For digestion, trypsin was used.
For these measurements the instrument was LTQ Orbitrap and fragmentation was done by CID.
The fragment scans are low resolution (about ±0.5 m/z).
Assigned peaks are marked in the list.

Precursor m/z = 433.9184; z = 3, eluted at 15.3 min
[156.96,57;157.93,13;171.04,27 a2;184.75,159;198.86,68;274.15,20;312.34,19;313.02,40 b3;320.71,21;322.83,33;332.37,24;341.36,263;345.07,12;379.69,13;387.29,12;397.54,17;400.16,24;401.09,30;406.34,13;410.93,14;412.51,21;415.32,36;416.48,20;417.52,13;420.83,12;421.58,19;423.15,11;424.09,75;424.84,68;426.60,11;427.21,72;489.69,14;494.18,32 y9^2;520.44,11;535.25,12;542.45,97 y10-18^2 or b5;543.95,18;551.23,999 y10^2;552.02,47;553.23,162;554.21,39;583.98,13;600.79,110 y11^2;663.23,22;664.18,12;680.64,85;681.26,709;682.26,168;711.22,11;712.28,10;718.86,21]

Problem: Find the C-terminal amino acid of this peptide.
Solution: Arginine, R.

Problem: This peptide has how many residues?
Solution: It contains 12 residues.

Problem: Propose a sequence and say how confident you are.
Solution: VVNTQGLKGEVR
Chance of being right: 99%